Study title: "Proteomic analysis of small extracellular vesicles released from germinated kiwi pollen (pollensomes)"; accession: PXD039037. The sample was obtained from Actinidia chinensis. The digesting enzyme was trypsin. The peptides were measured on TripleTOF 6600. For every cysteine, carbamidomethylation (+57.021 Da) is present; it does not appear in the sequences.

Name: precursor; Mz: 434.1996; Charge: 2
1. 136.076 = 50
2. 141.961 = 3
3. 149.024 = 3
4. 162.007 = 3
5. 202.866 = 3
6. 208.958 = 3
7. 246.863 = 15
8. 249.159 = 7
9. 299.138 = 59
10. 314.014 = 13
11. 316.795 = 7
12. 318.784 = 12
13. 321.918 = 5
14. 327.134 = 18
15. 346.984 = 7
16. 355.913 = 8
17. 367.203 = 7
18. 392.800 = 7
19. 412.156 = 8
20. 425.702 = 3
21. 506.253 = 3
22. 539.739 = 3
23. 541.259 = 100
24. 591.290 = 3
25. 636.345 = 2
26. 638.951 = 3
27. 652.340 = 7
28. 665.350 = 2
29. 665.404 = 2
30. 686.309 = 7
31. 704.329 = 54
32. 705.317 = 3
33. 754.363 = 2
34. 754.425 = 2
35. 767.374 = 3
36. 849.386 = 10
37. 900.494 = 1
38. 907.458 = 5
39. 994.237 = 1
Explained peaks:
ion	m/z
y5	541.259
a2	299.138
y6	704.329
imm(Y)	136.076
b2	327.134
y3	367.203
y6-H2O	686.309
Match: YYSSGYK - fair
Neutral mass: 866.385 Da